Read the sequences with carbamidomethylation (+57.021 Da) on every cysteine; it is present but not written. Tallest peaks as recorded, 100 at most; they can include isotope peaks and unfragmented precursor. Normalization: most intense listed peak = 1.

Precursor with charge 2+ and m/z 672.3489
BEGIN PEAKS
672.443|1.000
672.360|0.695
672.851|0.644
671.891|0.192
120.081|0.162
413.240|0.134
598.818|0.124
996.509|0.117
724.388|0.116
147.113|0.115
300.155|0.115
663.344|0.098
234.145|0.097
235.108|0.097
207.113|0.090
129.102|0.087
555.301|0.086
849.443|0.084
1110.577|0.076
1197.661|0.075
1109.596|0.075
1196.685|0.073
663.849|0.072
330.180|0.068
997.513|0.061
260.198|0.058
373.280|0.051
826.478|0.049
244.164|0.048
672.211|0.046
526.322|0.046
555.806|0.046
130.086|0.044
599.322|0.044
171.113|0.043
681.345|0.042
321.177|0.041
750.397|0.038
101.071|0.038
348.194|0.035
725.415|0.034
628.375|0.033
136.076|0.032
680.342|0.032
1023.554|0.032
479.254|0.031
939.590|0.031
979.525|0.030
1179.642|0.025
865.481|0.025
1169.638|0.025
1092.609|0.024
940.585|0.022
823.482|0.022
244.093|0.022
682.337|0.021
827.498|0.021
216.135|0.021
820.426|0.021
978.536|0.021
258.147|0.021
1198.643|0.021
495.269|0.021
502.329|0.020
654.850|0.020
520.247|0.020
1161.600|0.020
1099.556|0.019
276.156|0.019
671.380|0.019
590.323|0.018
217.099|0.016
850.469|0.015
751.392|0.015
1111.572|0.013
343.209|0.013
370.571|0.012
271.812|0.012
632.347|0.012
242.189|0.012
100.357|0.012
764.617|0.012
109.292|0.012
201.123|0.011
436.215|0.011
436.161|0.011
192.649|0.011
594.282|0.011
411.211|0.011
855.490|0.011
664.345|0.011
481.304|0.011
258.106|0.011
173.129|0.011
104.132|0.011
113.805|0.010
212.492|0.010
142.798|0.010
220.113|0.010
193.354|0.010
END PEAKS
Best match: FSLFVRDGTSSK (very high)
Modified residues: none | Molecular formula: C60H94N16O19 | Mass error: -3.6 ppm | Share of listed intensity explained: 27% | Cleavages seen: 7 of 11 | Observed mass: 1342.683 Da | Stretches of unproven order: V5-T9
Peak annotations:
immonium F: 120.081
y(11) 2+: 598.818
y(9): 996.509
y(1): 147.113
precursor-H2O 2+: 663.344
y(2): 234.145
b(2): 235.108
a(2): 207.113
y(1)-H2O: 129.102
y(10) 2+: 555.301
y(8): 849.443
y(10): 1109.596
precursor-H2O 2+ 13C: 663.849
b(3)-H2O: 330.180
y(9) 13C: 997.513
y(10) 2+ 13C: 555.806
y(1)-NH3: 130.086
y(11) 2+ 13C: 599.322
y(3): 321.177
b(3): 348.194
y(2)-H2O: 216.135
b(2)-H2O: 217.099
internal SL: 201.123
precursor-H2O 2+ 13C2: 664.345
internal SL-CO: 173.129

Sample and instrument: The sample under study is from Homo sapiens. Cleaved with trypsin. Fragmented using HCD.